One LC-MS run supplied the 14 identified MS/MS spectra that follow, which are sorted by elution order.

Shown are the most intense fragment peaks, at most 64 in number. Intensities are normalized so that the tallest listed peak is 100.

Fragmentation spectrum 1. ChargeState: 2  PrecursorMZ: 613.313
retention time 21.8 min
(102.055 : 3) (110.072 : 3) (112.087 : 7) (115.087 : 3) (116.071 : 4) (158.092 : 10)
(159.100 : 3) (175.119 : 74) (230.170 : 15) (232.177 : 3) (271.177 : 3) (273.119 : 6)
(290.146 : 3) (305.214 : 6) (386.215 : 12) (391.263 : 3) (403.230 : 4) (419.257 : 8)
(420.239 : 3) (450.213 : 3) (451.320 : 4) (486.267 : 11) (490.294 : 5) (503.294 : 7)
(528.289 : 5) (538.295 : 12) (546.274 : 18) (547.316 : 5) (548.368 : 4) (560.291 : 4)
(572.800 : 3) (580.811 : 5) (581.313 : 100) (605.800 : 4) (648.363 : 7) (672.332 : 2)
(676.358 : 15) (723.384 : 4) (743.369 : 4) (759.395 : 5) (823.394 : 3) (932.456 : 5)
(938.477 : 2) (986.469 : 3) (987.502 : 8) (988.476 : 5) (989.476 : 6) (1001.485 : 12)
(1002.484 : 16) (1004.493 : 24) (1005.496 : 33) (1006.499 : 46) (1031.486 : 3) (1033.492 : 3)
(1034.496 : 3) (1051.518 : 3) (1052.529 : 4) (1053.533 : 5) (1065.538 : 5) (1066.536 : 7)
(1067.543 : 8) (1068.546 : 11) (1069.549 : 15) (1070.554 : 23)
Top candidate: (+304.21)-NAGEM(+15.99)LDR - high
Modified residues: a TMTpro tag on the N-terminus and oxidation on M5 | Intensity explained: 45% | Bonds covered: 7 of 7 | Stretches of unproven order: none
Ions assigned: 102.055 -> imm E; 112.087 -> imm R-NH3; 158.092 -> y1-NH3; 175.119 -> y1; 273.119 -> y2-NH3; 290.146 -> y2; 305.214 -> intact tag; 391.263 -> a1; 403.230 -> y3; 419.257 -> b1; 486.267 -> y4-CH4SO; 490.294 -> b2; 547.316 -> b3; 581.313 -> parent-CH4SO^2; 648.363 -> a4; 672.332 -> y6-CH4SO; 676.358 -> b4; 743.369 -> y7-CH4SO; 759.395 -> b5-CH4SO; 823.394 -> b5; 987.502 -> b7-CH4SO; 1033.492 -> b7-H2O; 1034.496 -> b7-H2O M+1

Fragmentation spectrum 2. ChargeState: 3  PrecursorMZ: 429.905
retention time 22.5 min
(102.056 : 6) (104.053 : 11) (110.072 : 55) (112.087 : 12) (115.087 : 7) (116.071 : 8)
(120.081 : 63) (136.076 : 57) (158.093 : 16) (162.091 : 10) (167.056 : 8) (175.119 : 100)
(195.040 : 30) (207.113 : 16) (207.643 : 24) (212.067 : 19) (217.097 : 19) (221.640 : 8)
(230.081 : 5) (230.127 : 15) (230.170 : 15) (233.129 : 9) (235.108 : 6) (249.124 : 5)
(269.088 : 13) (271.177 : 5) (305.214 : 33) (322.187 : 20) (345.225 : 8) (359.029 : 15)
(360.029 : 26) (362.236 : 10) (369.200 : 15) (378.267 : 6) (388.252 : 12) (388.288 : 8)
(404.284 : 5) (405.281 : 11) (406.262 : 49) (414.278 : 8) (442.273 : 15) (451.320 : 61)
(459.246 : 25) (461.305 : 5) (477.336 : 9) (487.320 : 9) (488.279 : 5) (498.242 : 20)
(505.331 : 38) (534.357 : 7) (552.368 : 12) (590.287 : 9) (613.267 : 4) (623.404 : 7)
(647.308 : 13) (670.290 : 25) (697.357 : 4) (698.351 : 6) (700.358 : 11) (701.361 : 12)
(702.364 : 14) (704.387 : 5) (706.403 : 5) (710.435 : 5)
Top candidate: (+304.21)-TVIGDEGHR - high
Modified residues: a TMTpro tag on the N-terminus | Intensity explained: 36% | Bonds covered: 7 of 8 | Stretches of unproven order: G7-H8
Ions assigned: 102.056 -> imm E; 110.072 -> imm H; 112.087 -> imm R-NH3; 158.093 -> y1-NH3; 175.119 -> y1; 305.214 -> intact tag; 369.200 -> y3; 378.267 -> a1; 406.262 -> b1; 477.336 -> a2; 487.320 -> b2-H2O; 498.242 -> y4; 505.331 -> b2; 613.267 -> y5; 670.290 -> y6

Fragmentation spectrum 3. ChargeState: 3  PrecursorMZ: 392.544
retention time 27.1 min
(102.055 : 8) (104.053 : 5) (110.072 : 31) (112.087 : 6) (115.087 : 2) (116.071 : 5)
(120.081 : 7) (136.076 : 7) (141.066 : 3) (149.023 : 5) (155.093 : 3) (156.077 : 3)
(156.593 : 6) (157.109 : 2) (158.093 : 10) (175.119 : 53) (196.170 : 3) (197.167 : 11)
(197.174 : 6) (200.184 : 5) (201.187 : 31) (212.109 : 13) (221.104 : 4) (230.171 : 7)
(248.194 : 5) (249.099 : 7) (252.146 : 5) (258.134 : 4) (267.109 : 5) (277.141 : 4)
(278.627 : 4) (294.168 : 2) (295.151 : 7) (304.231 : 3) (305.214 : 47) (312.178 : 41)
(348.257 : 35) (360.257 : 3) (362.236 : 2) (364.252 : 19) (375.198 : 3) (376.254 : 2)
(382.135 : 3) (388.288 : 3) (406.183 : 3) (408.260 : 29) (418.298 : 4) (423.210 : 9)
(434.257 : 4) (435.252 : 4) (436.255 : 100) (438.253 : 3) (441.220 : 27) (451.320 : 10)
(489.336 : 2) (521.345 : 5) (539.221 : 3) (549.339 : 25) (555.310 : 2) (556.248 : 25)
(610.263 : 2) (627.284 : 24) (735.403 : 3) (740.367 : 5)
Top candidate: (+304.21)-MLADEHR - high
Modified residues: a TMTpro tag on the N-terminus | Intensity explained: 70% | Bonds covered: 6 of 6 | Stretches of unproven order: none
Ions assigned: 102.055 -> imm E; 104.053 -> imm M; 110.072 -> imm H; 112.087 -> imm R-NH3; 156.593 -> y2^2; 157.109 -> y1-H2O; 158.093 -> y1-NH3; 175.119 -> y1; 212.109 -> y3-H2O^2; 249.099 -> int. EH-H2O; 267.109 -> int. EH; 278.627 -> y4^2; 294.168 -> y2-H2O; 295.151 -> y2-NH3; 305.214 -> intact tag; 312.178 -> y2; 382.135 -> int. DEH; 408.260 -> a1; 423.210 -> y3-H2O; 436.255 -> b1; 441.220 -> y3; 521.345 -> a2; 539.221 -> y4-NH3; 549.339 -> b2; 556.248 -> y4; 610.263 -> y5-NH3; 627.284 -> y5; 735.403 -> b4; 740.367 -> y6

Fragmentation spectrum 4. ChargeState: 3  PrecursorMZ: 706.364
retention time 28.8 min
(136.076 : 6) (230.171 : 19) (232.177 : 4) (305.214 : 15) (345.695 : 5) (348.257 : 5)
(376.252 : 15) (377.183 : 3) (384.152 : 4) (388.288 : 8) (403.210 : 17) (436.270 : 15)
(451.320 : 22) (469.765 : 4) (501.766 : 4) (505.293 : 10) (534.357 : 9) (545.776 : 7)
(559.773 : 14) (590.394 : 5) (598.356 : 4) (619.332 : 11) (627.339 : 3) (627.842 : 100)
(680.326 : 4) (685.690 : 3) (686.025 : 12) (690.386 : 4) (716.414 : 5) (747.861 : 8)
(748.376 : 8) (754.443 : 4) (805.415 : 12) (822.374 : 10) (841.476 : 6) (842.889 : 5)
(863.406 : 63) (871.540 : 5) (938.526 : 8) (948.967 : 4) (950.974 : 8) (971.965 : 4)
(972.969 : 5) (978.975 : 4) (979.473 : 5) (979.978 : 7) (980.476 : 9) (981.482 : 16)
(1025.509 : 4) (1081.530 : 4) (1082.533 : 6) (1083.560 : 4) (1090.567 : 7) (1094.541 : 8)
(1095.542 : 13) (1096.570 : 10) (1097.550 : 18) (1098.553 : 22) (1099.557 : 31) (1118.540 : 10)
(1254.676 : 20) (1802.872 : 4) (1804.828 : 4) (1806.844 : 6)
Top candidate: (+304.21)-AENEDPGNDTYRK(+304.21) - high
Modified residues: a TMTpro tag on the N-terminus and a TMTpro tag on K13 | Intensity explained: 44% | Bonds covered: 7 of 12 | Stretches of unproven order: P6-D9, T10-R12
Ions assigned: 136.076 -> imm Y; 305.214 -> intact tag; 348.257 -> a1; 376.252 -> b1; 384.152 -> int. DPGN; 436.270 -> y4^2; 451.320 -> y1; 505.293 -> b2; 590.394 -> y2-NH3; 619.332 -> b3; 627.842 -> y8^2; 748.376 -> b4; 863.406 -> b5; 871.540 -> y4; 1254.676 -> y8

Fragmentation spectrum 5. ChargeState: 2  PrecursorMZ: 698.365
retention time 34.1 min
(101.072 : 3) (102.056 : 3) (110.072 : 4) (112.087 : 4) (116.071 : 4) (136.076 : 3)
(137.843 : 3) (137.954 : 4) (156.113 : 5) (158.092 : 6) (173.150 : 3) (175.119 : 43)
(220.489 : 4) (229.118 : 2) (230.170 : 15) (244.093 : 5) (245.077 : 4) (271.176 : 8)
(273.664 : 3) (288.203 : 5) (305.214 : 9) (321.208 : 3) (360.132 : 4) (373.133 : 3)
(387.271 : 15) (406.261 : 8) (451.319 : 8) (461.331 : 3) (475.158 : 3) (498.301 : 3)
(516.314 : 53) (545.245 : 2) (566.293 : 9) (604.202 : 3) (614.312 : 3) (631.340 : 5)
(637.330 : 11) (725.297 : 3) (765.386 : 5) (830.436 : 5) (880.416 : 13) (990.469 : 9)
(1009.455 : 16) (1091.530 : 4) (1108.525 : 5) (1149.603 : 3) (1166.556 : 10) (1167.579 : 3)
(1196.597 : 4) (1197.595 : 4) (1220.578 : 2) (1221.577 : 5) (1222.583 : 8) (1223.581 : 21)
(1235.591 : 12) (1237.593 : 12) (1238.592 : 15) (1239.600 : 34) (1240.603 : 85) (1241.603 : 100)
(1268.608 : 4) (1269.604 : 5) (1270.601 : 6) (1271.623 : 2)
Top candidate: (+304.21)-TC(+57.02)AQDEVLR - high
Modified residues: a TMTpro tag on the N-terminus and carbamidomethylation on C2 | Intensity explained: 38% | Bonds covered: 8 of 8 | Stretches of unproven order: none
Ions assigned: 101.072 -> imm Q; 102.056 -> imm E; 112.087 -> imm R-NH3; 158.092 -> y1-NH3; 175.119 -> y1; 271.176 -> y2-NH3; 288.203 -> y2; 305.214 -> intact tag; 360.132 -> int. C(+57.02)AQ; 373.133 -> int. QDE; 387.271 -> y3; 406.261 -> b1; 475.158 -> int. C(+57.02)AQD; 498.301 -> y4-H2O; 516.314 -> y4; 566.293 -> b2; 614.312 -> y5-NH3; 631.340 -> y5; 637.330 -> b3; 765.386 -> b4; 830.436 -> y7; 880.416 -> b5; 990.469 -> y8; 1009.455 -> b6; 1108.525 -> b7

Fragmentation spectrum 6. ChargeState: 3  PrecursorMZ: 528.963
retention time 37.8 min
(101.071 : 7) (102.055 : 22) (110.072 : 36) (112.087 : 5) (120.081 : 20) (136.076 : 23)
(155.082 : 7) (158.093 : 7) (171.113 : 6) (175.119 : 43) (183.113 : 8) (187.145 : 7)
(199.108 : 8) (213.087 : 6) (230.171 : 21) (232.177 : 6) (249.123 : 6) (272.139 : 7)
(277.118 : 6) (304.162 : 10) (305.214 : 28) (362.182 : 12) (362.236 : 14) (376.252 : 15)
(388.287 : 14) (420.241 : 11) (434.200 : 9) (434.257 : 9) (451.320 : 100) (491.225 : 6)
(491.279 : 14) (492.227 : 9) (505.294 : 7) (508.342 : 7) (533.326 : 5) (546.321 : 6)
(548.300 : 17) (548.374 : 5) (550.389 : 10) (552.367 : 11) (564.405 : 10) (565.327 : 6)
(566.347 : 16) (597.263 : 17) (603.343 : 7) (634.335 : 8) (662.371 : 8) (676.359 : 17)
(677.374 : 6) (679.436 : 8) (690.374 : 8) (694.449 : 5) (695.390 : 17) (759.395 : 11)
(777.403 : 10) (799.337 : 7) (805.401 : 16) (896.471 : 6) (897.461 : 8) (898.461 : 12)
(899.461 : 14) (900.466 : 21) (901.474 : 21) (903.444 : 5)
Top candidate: (+304.21)-DAGQTIEDK(+304.21) - high
Modified residues: a TMTpro tag on the N-terminus and a TMTpro tag on K9 | Intensity explained: 33% | Bonds covered: 8 of 8 | Stretches of unproven order: none
Ions assigned: 101.071 -> imm Q; 102.055 -> imm E; 305.214 -> intact tag; 420.241 -> b1; 451.320 -> y1; 491.279 -> b2; 548.300 -> b3; 566.347 -> y2; 676.359 -> b4; 677.374 -> y3-H2O; 695.390 -> y3; 759.395 -> b5-H2O; 777.403 -> b5

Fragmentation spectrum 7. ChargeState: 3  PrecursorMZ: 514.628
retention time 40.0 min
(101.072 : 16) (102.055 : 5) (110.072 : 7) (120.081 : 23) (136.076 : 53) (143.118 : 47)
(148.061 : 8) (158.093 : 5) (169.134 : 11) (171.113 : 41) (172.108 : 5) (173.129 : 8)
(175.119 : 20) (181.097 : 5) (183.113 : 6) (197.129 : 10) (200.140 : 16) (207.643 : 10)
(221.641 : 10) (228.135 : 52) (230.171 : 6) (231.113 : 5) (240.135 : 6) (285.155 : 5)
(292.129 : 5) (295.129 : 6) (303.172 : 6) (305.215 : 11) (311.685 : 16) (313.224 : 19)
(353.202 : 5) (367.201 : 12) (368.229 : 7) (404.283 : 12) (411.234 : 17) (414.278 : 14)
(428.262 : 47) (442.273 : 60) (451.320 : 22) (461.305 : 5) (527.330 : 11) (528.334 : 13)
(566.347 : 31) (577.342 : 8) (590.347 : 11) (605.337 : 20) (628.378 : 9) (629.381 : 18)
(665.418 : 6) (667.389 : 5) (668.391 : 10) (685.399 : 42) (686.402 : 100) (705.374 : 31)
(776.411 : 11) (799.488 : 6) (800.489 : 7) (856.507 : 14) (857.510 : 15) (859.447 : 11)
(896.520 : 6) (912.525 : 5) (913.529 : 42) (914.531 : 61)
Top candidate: (+304.21)-VGEDATVDK(+304.21) - fairly high
Modified residues: a TMTpro tag on the N-terminus and a TMTpro tag on K9 | Intensity explained: 14% | Bonds covered: 8 of 8 | Stretches of unproven order: none
Ions assigned: 102.055 -> imm E; 305.215 -> intact tag; 404.283 -> b1; 451.320 -> y1; 461.305 -> b2; 566.347 -> y2; 590.347 -> b3; 665.418 -> y3; 705.374 -> b4; 776.411 -> b5; 859.447 -> b6-H2O

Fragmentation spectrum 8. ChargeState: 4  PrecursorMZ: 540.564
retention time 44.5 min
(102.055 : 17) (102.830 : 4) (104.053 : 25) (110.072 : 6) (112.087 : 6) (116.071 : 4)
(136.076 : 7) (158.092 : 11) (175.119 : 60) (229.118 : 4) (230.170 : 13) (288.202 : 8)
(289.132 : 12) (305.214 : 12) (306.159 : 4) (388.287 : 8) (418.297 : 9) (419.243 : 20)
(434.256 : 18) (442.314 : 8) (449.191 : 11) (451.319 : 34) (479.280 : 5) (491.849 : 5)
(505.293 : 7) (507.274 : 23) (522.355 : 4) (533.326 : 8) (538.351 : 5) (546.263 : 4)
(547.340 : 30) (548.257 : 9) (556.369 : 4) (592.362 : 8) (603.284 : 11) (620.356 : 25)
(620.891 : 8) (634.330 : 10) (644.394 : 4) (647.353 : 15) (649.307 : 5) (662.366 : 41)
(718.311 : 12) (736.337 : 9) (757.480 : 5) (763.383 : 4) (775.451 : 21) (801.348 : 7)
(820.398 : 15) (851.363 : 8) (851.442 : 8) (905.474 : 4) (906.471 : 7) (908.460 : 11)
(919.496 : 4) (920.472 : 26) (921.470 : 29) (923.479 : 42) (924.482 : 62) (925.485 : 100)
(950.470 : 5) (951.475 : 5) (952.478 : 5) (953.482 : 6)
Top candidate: (+304.21)-EAEEGVEEVK(+304.21)K(+304.21) - fairly high
Modified residues: a TMTpro tag on the N-terminus, a TMTpro tag on K10 and a TMTpro tag on K11 | Intensity explained: 15% | Bonds covered: 10 of 10 | Stretches of unproven order: none
Ions assigned: 102.055 -> imm E; 305.214 -> intact tag; 434.256 -> b1; 442.314 -> y2^2; 451.319 -> y1; 491.849 -> y3^2; 505.293 -> b2; 556.369 -> y4^2; 620.891 -> y5^2; 634.330 -> b3; 763.383 -> b4; 820.398 -> b5

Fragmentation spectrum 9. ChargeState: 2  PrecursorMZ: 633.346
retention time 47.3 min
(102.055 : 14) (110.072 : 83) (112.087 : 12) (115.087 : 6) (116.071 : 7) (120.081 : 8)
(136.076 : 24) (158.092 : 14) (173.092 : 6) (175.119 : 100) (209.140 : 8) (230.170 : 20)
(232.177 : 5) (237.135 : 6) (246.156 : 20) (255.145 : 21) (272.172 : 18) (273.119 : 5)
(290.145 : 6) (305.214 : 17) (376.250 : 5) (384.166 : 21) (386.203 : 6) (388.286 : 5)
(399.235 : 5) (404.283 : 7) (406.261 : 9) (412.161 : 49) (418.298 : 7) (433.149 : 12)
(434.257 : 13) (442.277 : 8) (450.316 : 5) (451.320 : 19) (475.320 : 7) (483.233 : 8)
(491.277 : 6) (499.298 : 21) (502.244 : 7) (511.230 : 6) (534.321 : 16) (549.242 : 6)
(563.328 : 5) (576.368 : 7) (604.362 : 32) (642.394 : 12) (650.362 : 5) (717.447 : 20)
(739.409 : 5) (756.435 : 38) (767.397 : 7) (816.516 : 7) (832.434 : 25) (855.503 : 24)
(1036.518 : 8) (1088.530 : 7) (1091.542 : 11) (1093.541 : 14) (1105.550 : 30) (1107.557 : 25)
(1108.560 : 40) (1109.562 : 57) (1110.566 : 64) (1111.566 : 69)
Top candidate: (+304.21)-EGLIVC(+57.02)DR - high
Modified residues: a TMTpro tag on the N-terminus and carbamidomethylation on C6 | Intensity explained: 26% | Bonds covered: 7 of 7 | Stretches of unproven order: none
Ions assigned: 102.055 -> imm E; 112.087 -> imm R-NH3; 158.092 -> y1-NH3; 175.119 -> y1; 273.119 -> y2-NH3; 290.145 -> y2; 305.214 -> intact tag; 406.261 -> a1; 433.149 -> y3-NH3; 434.257 -> b1; 491.277 -> b2; 549.242 -> y4; 576.368 -> a3; 604.362 -> b3; 717.447 -> b4; 816.516 -> b5; 832.434 -> y7

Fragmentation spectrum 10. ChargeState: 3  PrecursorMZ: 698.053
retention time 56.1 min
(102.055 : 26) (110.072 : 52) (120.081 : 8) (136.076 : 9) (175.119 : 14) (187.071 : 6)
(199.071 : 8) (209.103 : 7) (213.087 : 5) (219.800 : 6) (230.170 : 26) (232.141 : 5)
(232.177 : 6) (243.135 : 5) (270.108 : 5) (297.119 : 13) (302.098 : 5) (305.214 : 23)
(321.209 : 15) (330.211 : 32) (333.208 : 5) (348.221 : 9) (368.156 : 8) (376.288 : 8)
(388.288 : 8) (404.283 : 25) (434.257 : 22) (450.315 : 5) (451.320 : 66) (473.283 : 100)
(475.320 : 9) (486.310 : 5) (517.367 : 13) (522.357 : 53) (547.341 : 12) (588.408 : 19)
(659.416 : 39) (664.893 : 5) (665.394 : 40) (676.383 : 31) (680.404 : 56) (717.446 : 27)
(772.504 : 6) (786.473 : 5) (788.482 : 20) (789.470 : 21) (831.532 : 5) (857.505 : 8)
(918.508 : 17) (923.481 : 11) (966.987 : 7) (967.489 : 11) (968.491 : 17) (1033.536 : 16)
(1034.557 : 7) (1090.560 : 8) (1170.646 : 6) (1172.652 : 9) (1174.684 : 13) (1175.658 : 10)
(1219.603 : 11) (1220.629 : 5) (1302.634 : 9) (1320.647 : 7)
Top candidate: (+304.21)-EIELEDGETIHAK(+304.21) - high
Modified residues: a TMTpro tag on the N-terminus and a TMTpro tag on K13 | Intensity explained: 43% | Bonds covered: 12 of 12 | Stretches of unproven order: none
Ions assigned: 102.055 -> imm E; 110.072 -> imm H; 302.098 -> int. EDG; 305.214 -> intact tag; 330.211 -> y3^2; 434.257 -> b1; 451.320 -> y1; 522.357 -> y2; 547.341 -> b2; 659.416 -> y3; 676.383 -> b3; 772.504 -> y4; 789.470 -> b4; 918.508 -> b5; 1033.536 -> b6; 1090.560 -> b7; 1219.603 -> b8; 1302.634 -> b9-H2O; 1320.647 -> b9

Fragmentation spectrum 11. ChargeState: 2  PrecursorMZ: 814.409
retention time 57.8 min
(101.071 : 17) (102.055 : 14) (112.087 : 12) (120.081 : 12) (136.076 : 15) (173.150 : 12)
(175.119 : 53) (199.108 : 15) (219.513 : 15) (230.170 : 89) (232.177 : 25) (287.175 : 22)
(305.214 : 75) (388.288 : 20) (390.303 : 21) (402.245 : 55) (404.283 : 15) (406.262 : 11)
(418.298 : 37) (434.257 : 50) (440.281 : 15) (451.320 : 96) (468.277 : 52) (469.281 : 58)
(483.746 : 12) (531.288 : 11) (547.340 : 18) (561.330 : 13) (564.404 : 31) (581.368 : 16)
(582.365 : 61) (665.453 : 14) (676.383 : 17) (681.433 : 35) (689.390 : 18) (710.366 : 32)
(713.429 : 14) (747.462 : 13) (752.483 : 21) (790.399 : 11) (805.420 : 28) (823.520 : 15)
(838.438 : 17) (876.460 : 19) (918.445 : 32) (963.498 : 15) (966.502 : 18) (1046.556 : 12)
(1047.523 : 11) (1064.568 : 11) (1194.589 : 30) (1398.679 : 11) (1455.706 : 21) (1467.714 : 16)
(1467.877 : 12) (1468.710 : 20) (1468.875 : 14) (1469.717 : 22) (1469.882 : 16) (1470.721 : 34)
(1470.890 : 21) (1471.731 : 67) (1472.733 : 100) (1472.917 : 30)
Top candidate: (+304.21)-EFEQQMEAVGR - high
Modified residues: a TMTpro tag on the N-terminus | Intensity explained: 22% | Bonds covered: 5 of 10 | Stretches of unproven order: F2-E3, Q4-M6, A8-G10
Ions assigned: 101.071 -> imm Q; 102.055 -> imm E; 112.087 -> imm R-NH3; 120.081 -> imm F; 175.119 -> y1; 305.214 -> intact tag; 402.245 -> y4; 406.262 -> a1; 434.257 -> b1; 531.288 -> y5; 710.366 -> b3; 918.445 -> y8
Likely interfering peptide: (+304.21)-IEEEASTLK(+304.21)/2 at m/z 814.47, with 451.320 -> y1; 547.340 -> b2; 564.404 -> y2; 665.453 -> y3; 676.383 -> b3; 752.483 -> y4; 805.420 -> b4; 823.520 -> y5; 876.460 -> b5; 963.498 -> b6

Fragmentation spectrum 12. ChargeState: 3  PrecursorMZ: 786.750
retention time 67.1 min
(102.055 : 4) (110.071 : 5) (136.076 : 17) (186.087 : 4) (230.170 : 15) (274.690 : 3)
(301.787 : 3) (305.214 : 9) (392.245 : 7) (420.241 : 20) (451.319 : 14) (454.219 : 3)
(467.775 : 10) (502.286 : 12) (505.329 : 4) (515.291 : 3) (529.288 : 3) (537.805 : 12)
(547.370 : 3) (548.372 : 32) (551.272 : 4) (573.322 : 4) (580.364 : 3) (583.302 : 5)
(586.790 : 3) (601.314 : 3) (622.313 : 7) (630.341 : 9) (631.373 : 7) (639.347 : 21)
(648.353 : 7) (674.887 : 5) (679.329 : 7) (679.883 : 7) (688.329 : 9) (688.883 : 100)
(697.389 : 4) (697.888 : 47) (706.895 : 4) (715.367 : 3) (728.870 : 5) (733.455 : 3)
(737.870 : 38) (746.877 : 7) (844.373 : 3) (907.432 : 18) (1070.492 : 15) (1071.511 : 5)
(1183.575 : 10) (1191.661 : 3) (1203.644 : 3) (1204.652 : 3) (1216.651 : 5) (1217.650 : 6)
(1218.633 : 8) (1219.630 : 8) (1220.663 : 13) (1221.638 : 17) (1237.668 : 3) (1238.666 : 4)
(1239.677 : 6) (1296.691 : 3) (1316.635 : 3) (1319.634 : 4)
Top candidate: (+304.21)-QTDEEYLIEEAGQPK(+304.21) - fairly high
Modified residues: a TMTpro tag on the N-terminus and a TMTpro tag on K15 | Intensity explained: 20% | Bonds covered: 6 of 14 | Stretches of unproven order: Q1-E5, I8-A11, G12-Q13
Ions assigned: 102.055 -> imm E; 136.076 -> imm Y; 274.690 -> y2^2; 305.214 -> intact tag; 451.319 -> y1; 548.372 -> y2; 733.455 -> y4; 907.432 -> b5; 1070.492 -> b6; 1183.575 -> b7

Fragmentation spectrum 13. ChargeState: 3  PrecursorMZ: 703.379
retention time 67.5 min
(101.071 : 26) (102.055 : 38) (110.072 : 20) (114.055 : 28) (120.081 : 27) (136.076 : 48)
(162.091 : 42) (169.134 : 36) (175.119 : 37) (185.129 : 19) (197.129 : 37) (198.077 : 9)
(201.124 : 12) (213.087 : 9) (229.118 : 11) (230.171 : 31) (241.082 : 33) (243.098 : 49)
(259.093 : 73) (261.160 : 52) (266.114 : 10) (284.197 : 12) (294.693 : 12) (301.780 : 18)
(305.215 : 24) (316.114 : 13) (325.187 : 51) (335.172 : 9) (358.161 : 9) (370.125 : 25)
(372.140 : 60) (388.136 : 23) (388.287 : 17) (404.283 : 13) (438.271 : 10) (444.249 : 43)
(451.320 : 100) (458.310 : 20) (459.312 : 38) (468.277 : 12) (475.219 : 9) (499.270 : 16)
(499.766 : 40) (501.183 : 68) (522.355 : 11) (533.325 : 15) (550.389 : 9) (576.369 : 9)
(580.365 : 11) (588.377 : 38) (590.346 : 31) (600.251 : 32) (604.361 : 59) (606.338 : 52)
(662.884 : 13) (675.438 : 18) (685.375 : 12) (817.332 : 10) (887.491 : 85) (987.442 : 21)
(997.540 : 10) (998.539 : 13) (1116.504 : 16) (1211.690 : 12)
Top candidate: (+42.01)-AEEEVIAIPVQPSDHK(+304.21) - high
Modified residues: acetylation on the N-terminus and a TMTpro tag on K16 | Intensity explained: 50% | Bonds covered: 10 of 15 | Stretches of unproven order: I6-A7, P9-Q11, P12-D14
Ions assigned: 101.071 -> imm Q; 102.055 -> imm E; 110.072 -> imm H; 114.055 -> b1; 243.098 -> b2; 284.197 -> int. VIA; 294.693 -> y2^2; 305.215 -> intact tag; 325.187 -> int. PVQ; 358.161 -> int. EEV; 370.125 -> int. EEE-H2O; 372.140 -> b3; 388.136 -> int. EEE; 438.271 -> int. IPVQ; 444.249 -> y5^2; 451.320 -> y1; 499.270 -> y6-H2O^2; 499.766 -> y6-NH3^2; 501.183 -> b4; 588.377 -> y2; 600.251 -> b5; 606.338 -> y8^2; 662.884 -> y9^2; 887.491 -> y5; 997.540 -> y6-H2O

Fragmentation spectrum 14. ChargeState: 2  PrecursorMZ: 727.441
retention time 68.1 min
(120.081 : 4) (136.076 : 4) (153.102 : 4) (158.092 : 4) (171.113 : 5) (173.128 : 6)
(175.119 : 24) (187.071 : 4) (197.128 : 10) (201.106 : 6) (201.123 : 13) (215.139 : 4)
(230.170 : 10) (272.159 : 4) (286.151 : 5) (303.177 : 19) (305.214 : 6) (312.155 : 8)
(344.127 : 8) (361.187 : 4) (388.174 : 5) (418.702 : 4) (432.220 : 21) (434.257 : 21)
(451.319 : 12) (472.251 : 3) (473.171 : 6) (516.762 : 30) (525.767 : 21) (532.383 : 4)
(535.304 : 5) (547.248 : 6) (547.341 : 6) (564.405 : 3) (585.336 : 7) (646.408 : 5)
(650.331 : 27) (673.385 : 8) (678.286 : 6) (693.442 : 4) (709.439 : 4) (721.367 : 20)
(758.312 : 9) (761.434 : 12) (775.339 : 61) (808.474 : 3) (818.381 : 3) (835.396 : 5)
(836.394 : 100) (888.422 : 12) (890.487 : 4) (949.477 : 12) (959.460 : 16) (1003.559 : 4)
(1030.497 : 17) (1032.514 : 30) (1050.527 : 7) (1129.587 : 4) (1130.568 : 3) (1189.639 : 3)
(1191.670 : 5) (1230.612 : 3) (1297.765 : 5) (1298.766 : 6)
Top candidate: (+304.21)-ELVDELK(+304.21) - fairly high
Modified residues: a TMTpro tag on the N-terminus and a TMTpro tag on K7 | Intensity explained: 11% | Bonds covered: 6 of 6 | Stretches of unproven order: none
Ions assigned: 305.214 -> intact tag; 434.257 -> b1; 451.319 -> y1; 547.341 -> b2; 564.405 -> y2; 646.408 -> b3; 693.442 -> y3; 761.434 -> b4; 808.474 -> y4; 890.487 -> b5; 1003.559 -> b6
Likely interfering peptide: (+304.21)-ETDADITVAALPMDEQR/3 at m/z 727.03, with 175.119 -> y1; 303.177 -> y2; 432.220 -> y3; 535.304 -> b2; 547.248 -> y4; 650.331 -> b3; 678.286 -> y5; 721.367 -> b4; 775.339 -> y6; 836.394 -> b5; 888.422 -> y7; 949.477 -> b6; 959.460 -> y8; 1030.497 -> y9; 1050.527 -> b7; 1230.612 -> y11

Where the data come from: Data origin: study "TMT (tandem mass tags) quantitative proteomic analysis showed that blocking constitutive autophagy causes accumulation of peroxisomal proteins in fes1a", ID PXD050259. The sample was prepared from Arabidopsis thaliana. The sample: material: seedlings; medium: MS solid medium. The digest was prepared with trypsin. Precursors were fragmented using HCD; instrument: Q Exactive HF.